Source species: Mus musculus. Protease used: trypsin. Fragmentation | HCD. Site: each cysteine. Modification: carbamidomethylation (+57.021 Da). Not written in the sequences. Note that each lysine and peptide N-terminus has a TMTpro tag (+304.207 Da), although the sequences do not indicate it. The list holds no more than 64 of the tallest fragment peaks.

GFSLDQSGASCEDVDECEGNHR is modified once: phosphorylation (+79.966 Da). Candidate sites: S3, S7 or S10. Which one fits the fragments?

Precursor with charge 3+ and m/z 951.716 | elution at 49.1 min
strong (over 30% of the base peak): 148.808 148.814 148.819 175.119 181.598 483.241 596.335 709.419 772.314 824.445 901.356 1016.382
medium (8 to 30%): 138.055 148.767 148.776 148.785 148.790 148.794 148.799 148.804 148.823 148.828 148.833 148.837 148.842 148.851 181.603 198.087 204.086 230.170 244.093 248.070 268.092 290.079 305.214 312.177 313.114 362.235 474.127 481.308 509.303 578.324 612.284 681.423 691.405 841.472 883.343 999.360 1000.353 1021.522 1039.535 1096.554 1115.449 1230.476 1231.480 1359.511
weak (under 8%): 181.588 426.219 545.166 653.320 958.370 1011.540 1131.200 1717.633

What is seen for b7 at 1039.535 and b8 at 1096.554 fits S10 and does not fit S7. Modification at S10 explains b3 at 596.335, b4 at 709.419 and b5 at 824.445; modification at S3 does not. S10 is the modified position, so the peptide reads GFSLDQSGAS(ph)CEDVDECEGNHR.

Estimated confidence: 98%
Ions assigned: 175.119: y1; 244.093: internal DQ; 290.079: internal CE; 305.214: whole tag; 312.177: y2; 362.235: b1; 426.219: y3; 481.308: a2; 483.241: y4; 509.303: b2; 578.324: b3-H2O; 596.335: b3; 612.284: y5; 681.423: a4; 691.405: b4-H2O; 709.419: b4; 772.314: y6; 824.445: b5; 883.343: y7-H2O; 901.356: y7; 999.360: y8-NH3; 1011.540: a7; 1016.382: y8; 1021.522: b7-H2O; 1039.535: b7; 1096.554: b8; 1115.449: y9; 1230.476: y10; 1231.480: y10 M+1; 1359.511: y11